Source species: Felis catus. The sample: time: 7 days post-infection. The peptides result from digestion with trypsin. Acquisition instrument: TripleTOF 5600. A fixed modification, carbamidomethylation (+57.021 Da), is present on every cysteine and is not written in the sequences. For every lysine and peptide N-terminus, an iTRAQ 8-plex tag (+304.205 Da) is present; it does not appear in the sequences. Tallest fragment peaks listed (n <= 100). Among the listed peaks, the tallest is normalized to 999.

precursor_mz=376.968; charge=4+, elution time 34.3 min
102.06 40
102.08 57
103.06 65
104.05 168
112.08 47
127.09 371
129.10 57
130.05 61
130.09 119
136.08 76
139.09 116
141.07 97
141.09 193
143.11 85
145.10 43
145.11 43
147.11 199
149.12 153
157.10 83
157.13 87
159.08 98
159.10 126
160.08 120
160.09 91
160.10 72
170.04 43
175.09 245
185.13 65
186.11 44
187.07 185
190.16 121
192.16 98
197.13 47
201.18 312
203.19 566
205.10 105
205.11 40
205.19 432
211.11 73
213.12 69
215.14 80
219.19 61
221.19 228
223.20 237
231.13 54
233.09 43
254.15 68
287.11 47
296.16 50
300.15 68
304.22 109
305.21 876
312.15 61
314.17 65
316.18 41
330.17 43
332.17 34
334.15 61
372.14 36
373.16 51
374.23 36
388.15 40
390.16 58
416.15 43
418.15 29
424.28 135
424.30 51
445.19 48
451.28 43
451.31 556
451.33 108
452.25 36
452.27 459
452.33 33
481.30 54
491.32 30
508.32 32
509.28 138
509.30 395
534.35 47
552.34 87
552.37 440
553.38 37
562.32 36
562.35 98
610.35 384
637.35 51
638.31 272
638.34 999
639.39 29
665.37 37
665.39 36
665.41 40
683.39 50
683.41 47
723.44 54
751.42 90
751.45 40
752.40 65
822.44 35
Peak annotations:
451.31: y1
552.37: y2
683.41: y3
452.27: b1
509.30: b2
638.34: b3
751.42: b4
822.44: b5
534.35: y2-H2O
665.39: y3-H2O
424.28: a1
481.30: a2
610.35: a3
300.15: int(GEL)
102.06: imm E
104.05: imm M
305.21: cleaved tag
Possible sequences:
  FGELAMTK	confident
Elemental formula: C54[13C]14H113N15[15N]2O18S; Matched intensity: 38%; Bond coverage: 7 of 7; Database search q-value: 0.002